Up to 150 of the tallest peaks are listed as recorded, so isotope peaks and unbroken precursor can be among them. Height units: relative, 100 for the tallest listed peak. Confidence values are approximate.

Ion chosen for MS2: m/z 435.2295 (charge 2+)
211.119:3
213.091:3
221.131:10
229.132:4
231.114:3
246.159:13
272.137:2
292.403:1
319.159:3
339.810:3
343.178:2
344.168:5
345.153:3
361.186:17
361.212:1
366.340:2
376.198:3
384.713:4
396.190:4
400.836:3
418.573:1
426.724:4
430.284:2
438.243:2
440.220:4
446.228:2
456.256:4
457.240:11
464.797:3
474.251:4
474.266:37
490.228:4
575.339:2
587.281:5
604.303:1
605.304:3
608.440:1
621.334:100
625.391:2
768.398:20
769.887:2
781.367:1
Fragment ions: 246.159 is y2; 361.186 is y3; 474.266 is y4; 621.334 is y5; 768.398 is y6; 384.713 is y6++; 396.190 is b3; 229.132 is y2-NH3; 456.256 is y4-H2O; 457.240 is y4-NH3; 604.303 is y5-NH3; 376.198 is y6-NH3++; 231.114 is b2-H2O; 221.131 is a2; 426.724 is prec-NH3++
Best hit: TFFLN(deam)AR
Match confidence: 0.99
Alternatives: none close
PTMs: deamidation on N5
Formula: C41H60N10O11
Matched intensity: 77%
Backbone bonds with an ion: 5 of 6
Species: Caulobacter vibrioides
Precursor neutral mass: 868.444 Da

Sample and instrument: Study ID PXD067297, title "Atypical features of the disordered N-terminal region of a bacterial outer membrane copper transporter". Sample: Caulobacter vibrioides NA1000. Sample conditions: strain: NA1000; medium: PYE. Protease for the digest: trypsin. The experiment used timsTOF Pro as its mass spectrometer.